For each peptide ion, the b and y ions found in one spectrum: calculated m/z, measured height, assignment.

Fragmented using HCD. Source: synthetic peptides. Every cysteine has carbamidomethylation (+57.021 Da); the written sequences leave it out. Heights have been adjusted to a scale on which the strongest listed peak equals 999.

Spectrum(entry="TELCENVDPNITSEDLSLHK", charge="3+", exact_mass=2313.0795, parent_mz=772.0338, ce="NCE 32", peak_list=[(231.098,999,"b2"),(1029.521,897,"y9"),(928.473,547,"y8"),(677.354,370,"y12^2"),(1353.701,286,"y12"),(284.172,268,"y2"),(344.182,233,"b3"),(712.399,184,"y6"),(597.372,168,"y5"),(961.393,151,"b8"),(484.288,127,"y4"),(841.441,126,"y7"),(1142.605,75,"y10"),(846.366,75,"b7"),(747.298,71,"b6"),(734.868,67,"y13^2"),(1468.728,60,"y13"),(985.960,57,"y17^2"),(504.212,42,"b4"),(147.113,40,"y1"),(633.255,40,"b5")])

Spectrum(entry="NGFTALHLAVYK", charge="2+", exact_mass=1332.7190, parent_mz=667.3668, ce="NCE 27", peak_list=[(1015.594,999,"y9"),(319.140,796,"b3"),(730.425,618,"y6"),(310.176,589,"y2"),(914.546,492,"y8"),(843.509,440,"y7"),(172.072,410,"b2"),(610.345,363,"y11^2"),(581.835,359,"y10^2"),(1024.557,347,"b10"),(147.113,263,"y1"),(480.282,257,"y4"),(508.300,254,"y9^2"),(593.366,241,"y5"),(925.489,188,"b9"),(420.188,182,"b4"),(409.245,164,"y3"),(741.368,146,"b7"),(854.452,144,"b8"),(1187.621,133,"b11"),(1162.662,104,"y10"),(491.225,94,"b5"),(457.777,80,"y8^2"),(604.309,53,"b6"),(422.258,35,"y7^2"),(1219.683,26,"y11"),(463.248,17,"b9^2"),(512.782,14,"b10^2"),(365.716,11,"y6^2"),(427.730,9,"b8^2"),(594.314,5,"b11^2")])

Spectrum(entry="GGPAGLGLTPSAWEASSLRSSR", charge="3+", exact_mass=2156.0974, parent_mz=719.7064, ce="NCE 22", peak_list=[(852.937,999,"y16^2"),(453.246,444,"b6"),(767.884,342,"y14^2"),(937.990,310,"y18^2"),(717.360,299,"y13^2"),(824.426,210,"y15^2"),(909.479,166,"y17^2"),(340.162,155,"b5"),(283.140,133,"b4"),(623.351,95,"b8"),(212.103,89,"b3"),(510.267,69,"b7"),(724.399,60,"b9"),(973.508,47,"y19^2"),(175.119,8,"y1"),(432.238,6,"y8^2"),(589.799,4,"y10^2")])

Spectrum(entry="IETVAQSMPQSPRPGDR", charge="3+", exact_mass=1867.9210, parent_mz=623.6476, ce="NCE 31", peak_list=[(713.846,999,"y13^2"),(614.299,537,"y11^2"),(813.904,513,"y15^2"),(243.134,422,"b2"),(678.328,337,"y12^2"),(175.119,300,"y1"),(505.262,287,"y9^2"),(344.182,217,"b3"),(763.381,215,"y14^2"),(570.783,167,"y10^2"),(878.426,101,"y16^2"),(444.220,96,"y4"),(392.707,21,"y7^2"),(1009.517,20,"y9"),(349.191,17,"y6^2"),(514.287,16,"b5"),(456.736,15,"y8^2"),(443.250,13,"b4")])

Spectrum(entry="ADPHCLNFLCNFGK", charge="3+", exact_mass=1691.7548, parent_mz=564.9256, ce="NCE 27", peak_list=[(625.276,999,"y5"),(738.360,416,"y6"),(753.853,326,"y12^2"),(955.409,270,"b8"),(808.341,188,"b7"),(885.429,181,"y7"),(187.071,155,"b2"),(478.208,149,"b8^2"),(147.113,135,"y1"),(465.246,112,"y4"),(404.674,103,"b7^2"),(204.134,81,"y2"),(351.203,76,"y3"),(313.142,65,"y5^2"),(369.684,64,"y6^2"),(705.326,54,"y11^2"),(999.472,51,"y8"),(694.298,28,"b6"),(534.750,26,"b9^2")])

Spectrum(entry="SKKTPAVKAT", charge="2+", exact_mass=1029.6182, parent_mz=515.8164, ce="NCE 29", peak_list=[(456.287,999,"b9^2"),(586.356,446,"y6"),(420.769,435,"b8^2"),(216.134,428,"b2"),(815.499,406,"y8"),(712.435,305,"b7"),(687.404,300,"y7"),(445.277,291,"b4"),(319.198,203,"y3"),(344.229,172,"b3"),(191.103,124,"y2"),(840.530,120,"b8"),(408.253,102,"y8^2"),(472.300,54,"y9^2"),(120.066,50,"y1"),(418.266,38,"y4"),(613.367,24,"b6")])

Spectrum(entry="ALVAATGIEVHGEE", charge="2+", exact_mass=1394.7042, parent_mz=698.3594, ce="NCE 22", peak_list=[(970.448,999,"y9"),(869.400,917,"y8"),(1112.522,912,"y11"),(284.197,811,"b3"),(1041.485,742,"y10"),(185.128,719,"b2"),(606.299,547,"y12^2"),(355.234,513,"b4"),(426.271,465,"b5"),(699.294,426,"y6"),(527.319,367,"b6"),(812.378,232,"y7"),(471.183,229,"y4"),(148.060,217,"y1"),(1211.590,210,"y12"),(624.833,194,"b13^2"),(697.424,149,"b8"),(570.252,144,"y5"),(584.340,105,"b7"),(521.246,53,"y10^2"),(556.765,51,"y11^2"),(1248.658,50,"b13"),(826.467,46,"b9"),(277.103,40,"y2"),(662.841,39,"y13^2"),(1062.594,34,"b11"),(485.727,23,"y9^2")])

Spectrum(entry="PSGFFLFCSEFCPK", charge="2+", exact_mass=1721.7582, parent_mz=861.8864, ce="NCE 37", peak_list=[(244.166,999,"y2"),(147.113,672,"y1"),(242.114,642,"b3"),(404.196,543,"y3"),(389.182,421,"b4"),(551.265,414,"y4"),(185.092,361,"b2"),(1074.438,306,"y8"),(927.370,298,"y7"),(767.339,227,"y6"),(536.250,207,"b5"),(1187.522,179,"y9"),(649.334,158,"b6"),(680.307,150,"y5"),(1334.591,104,"y10")])

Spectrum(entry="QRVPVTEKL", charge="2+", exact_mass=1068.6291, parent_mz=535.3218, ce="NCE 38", peak_list=[(810.447,999,"b7"),(580.357,570,"b5"),(260.197,471,"y2"),(681.404,445,"b6"),(384.235,417,"b3"),(285.167,299,"b2"),(241.148,115,"b4^2"),(938.542,86,"b8"),(490.287,80,"y4"),(132.102,71,"y1"),(686.408,50,"y6"),(469.775,43,"b8^2"),(290.682,40,"b5^2")])

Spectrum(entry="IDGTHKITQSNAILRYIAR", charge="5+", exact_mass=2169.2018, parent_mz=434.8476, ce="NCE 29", peak_list=[(488.309,999,"y8^2"),(396.248,966,"y6^2"),(452.790,937,"y7^2"),(588.846,643,"y10^2"),(545.330,614,"y9^2"),(175.119,515,"y1"),(595.348,242,"y15^3"),(652.875,237,"y11^2"),(435.586,138,"y11^3"),(522.303,132,"y4"),(703.399,115,"y12^2"),(629.030,110,"y16^3"),(229.118,95,"b2"),(339.706,83,"y5^2"),(652.341,79,"b6"),(648.038,78,"y17^3"),(759.941,77,"y13^2"),(497.769,74,"b9^2"),(246.156,52,"y2")])

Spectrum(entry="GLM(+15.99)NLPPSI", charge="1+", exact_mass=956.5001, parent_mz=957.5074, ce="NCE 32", peak_list=[(413.239,999,"y4"),(316.187,187,"y3"),(545.275,63,"b5"),(432.191,58,"b4"),(318.148,45,"b3"),(219.134,26,"y2"),(171.113,14,"b2"),(642.328,9,"b6")])

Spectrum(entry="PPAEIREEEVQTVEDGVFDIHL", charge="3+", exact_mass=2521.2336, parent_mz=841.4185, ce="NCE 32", peak_list=[(269.161,999,"y2"),(1071.005,525,"b19^2"),(639.820,362,"b11^2"),(382.245,287,"y3"),(526.256,284,"b9^2"),(861.913,270,"b15^2"),(690.344,243,"b12^2"),(800.430,230,"y7"),(1044.500,222,"y9"),(804.399,216,"b14^2"),(915.457,188,"y8"),(890.423,168,"b16^2"),(1150.574,158,"b10"),(1213.098,157,"y21^2"),(739.878,156,"b13^2"),(644.340,94,"y5"),(1278.632,85,"b11"),(497.272,84,"y4"),(575.791,80,"b10^2"),(1013.492,58,"b18^2"),(395.193,56,"b4")])

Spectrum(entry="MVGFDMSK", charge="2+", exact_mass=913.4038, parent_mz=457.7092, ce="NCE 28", peak_list=[(684.302,999,"y6"),(783.371,264,"y7"),(231.116,165,"b2"),(365.185,82,"y3"),(234.145,81,"y2"),(480.212,58,"y4"),(627.281,41,"y5"),(147.113,24,"y1"),(288.138,17,"b3"),(392.189,14,"y7^2"),(550.233,8,"b5"),(314.144,1,"y5^2"),(435.206,1,"b4")])